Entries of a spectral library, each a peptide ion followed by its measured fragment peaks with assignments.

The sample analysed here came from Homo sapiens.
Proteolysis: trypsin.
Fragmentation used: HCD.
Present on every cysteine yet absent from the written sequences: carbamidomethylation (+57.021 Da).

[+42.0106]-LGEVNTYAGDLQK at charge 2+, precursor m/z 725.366
> 342.16	100 [b3+]
> 1009.49	75 [y9+]
> 120.08	41
> 895.45	34 [y8+]
> 794.40	33 [y7+]
> 213.12	30 [b2+]
> 631.34	27 [y6+]
> 128.11	27 [a1+]
> 195.11	23 [b2-H2O+]
> 1108.55	19 [y10+]
> 992.46	17 [y9-NH3+]
> 1336.60	16
> 560.31	15 [y5+]
> 147.11	13 [y1+]
> 324.15	13 [b3-H2O+]
> 245.13	12
> 129.10	12 [y1-H2O+]
> 314.17	12 [a3+]
> 218.15	12
> 441.23	11 [b4+]
> 169.10	10
> 991.48	10 [y9-H2O+]
> 668.30	10
> 973.44	10
> 964.42	10
> 638.31	9 [b6-H2O+]
> 1335.60	9
> 675.97	9
> 110.07	9
> 217.13	9
> 1294.62	9 [y12+]
> 1237.61	8 [y11+]
> 130.09	8 [y1-NH3+]
> 277.12	8
> 1010.46	8
> 689.27	7
> 486.25	7
> 141.10	7
> 245.08	7
> 388.25	7 [y3+]
> 675.63	7
> 909.43	7
> 185.13	7 [a2+]
> 249.12	6
> 136.07	6 [Imm-Y]
> 298.14	6
> 928.90	6
> 349.19	6
> 1091.52	6 [y10-NH3+]
> 213.09	6
> 542.20	6
> 1011.44	5
> 445.16	5
> 1220.58	5 [y11-NH3+]
> 1049.42	5
> 102.05	5 [Imm-E]
> 852.37	5
> 201.09	5
> 928.37	5
> 275.17	5 [y2+]
> 201.12	5
> 406.15	5
> 741.84	5
> 167.12	5
Certainty: 99%